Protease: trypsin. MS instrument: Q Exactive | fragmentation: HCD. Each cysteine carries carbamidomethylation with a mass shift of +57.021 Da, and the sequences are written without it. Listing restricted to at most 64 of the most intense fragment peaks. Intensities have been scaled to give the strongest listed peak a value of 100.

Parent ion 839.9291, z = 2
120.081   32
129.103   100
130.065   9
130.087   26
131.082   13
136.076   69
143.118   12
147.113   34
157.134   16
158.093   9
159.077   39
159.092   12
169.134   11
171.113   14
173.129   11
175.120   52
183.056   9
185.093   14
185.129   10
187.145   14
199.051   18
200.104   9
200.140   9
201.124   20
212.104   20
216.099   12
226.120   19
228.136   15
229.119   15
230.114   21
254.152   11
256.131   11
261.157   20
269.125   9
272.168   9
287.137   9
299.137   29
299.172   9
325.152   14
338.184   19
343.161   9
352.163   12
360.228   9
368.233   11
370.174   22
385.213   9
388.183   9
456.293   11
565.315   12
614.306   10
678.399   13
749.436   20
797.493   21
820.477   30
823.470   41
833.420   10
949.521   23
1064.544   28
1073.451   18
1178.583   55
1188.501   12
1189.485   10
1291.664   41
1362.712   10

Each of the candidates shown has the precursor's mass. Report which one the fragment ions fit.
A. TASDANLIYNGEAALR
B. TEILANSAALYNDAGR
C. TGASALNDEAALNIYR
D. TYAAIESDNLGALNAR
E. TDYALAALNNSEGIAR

Candidate C, TGASALNDEAALNIYR. Compare the matched b and y ions: 1 for A, 1 for B, 14 for C, 1 for D and 1 for E.

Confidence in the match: firm
What each peak is: 131.082 a2, 136.076 imm(Y), 157.134 AL-28 internal, 158.093 y1-17, 159.077 b2, 175.120 y1, 185.129 AL internal, 200.140 LN-28 internal, 212.104 b3-18, 216.099 GAS internal, 228.136 LN internal, 230.114 b3, 287.137 GASA internal, 299.137 b4-18, 299.172 ALN internal, 338.184 y2, 343.161 LND internal, 370.174 b5-18, 385.213 EAAL internal, 388.183 b5, 565.315 y4, 678.399 y5, 749.436 y6, 820.477 y7, 949.521 y8, 1064.544 y9, 1178.583 y10, 1291.664 y11, 1362.712 y12